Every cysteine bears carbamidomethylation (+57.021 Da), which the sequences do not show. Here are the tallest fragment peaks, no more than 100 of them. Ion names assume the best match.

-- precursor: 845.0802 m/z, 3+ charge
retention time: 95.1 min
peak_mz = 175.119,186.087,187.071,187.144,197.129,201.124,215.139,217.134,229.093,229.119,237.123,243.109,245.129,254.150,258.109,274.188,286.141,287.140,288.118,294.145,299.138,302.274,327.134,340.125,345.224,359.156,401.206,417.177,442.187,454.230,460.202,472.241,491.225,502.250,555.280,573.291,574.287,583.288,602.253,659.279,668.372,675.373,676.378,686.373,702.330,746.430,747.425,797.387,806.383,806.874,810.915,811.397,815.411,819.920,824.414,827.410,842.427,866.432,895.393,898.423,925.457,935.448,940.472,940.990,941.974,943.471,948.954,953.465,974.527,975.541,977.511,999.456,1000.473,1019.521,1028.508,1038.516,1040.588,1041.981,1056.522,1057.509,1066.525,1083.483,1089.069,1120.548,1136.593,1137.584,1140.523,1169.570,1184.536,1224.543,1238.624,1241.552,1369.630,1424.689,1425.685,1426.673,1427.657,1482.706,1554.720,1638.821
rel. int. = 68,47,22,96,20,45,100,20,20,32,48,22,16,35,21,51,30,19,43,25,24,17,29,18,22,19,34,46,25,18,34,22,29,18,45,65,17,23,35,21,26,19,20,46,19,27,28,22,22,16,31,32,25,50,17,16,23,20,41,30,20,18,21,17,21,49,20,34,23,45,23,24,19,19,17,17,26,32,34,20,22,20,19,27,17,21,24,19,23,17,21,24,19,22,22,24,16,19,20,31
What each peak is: 187.144 -> a2, 197.129 -> b2-H2O, 215.139 -> b2, 237.123 -> y2, 243.109 -> int. GQG, 254.150 -> b3-H2O, 288.118 -> int. TGQ[Deamidated], 294.145 -> y3, 359.156 -> int. GQ[Deamidated]TA, 401.206 -> b4, 417.177 -> int. PFGD, 472.241 -> int. EQLT, 502.250 -> b5, 555.280 -> b6-H2O, 573.291 -> b6, 602.253 -> int. PFGDGQ, 668.372 -> b7-H2O, 686.373 -> b7, 810.915 -> b16-H2O(2+), 811.397 -> b16-NH3(2+), 815.411 -> b8, 819.920 -> b16(2+), 895.393 -> y9, 925.457 -> b9-H2O, 941.974 -> b18(2+), 943.471 -> b9, 1056.522 -> b21(2+), 1120.548 -> b22(2+), 1638.821 -> b16
Candidates:
  LTGQ[Deamidated]TAIEQLTSGHLSPFGDGQGAF (very strong, 98%)
Modified residues: deamidation on Q4; Formula: C111H169N29O39; Calculated mass: 2532.2132 Da; Precursor mass error: +2.2 ppm; Share of listed intensity explained: 40%; Organism: Ectocarpus siliculosus

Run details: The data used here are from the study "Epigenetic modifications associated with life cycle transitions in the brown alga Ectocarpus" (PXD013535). organism=Ectocarpus siliculosus. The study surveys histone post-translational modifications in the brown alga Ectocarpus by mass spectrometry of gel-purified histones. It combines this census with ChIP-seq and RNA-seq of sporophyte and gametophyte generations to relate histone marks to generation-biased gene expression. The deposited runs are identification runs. Sample details: strain: Ec32; material: histones from isolated nuclei; extract: acid-extracted histones, SDS-PAGE gel band, protease digest. Proteins were subjected to digestion with trypsin. Recorded with HCD fragmentation (instrument: Q Exactive HF-X).